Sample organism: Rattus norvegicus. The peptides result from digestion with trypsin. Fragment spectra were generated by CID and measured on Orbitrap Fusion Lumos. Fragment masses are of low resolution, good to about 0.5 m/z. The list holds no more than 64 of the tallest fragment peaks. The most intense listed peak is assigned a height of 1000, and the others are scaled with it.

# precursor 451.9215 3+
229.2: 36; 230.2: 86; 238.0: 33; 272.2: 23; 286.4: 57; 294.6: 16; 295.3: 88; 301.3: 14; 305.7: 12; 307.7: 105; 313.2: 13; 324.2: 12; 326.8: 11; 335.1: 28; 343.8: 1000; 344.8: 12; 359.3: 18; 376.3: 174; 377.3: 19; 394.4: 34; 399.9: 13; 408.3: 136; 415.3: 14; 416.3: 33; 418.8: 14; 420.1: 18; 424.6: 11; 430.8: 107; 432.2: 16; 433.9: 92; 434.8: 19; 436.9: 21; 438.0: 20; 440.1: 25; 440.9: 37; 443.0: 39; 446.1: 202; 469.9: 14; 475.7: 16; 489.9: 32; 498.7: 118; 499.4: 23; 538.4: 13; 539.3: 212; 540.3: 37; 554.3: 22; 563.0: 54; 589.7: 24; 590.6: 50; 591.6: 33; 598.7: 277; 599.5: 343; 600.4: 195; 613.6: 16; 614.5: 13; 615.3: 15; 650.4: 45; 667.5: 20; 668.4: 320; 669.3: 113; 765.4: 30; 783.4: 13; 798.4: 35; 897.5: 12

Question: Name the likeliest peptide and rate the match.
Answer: [+229.1629]-ARNDEYK[+229.1629] [secure]

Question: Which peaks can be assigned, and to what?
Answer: 343.8: b4++; 668.4: y3; 539.3: y2; 446.1: p-H2O+++; 376.3: y1; 408.3: b5++; 669.3: y3 iso1; 650.4: y3-H2O; 540.3: y2 iso1; 229.2: b2++; 798.4: b5-NH3; 489.9: b6++; 765.4: y4-H2O; 554.3: b3-NH3; 377.3: y1 iso1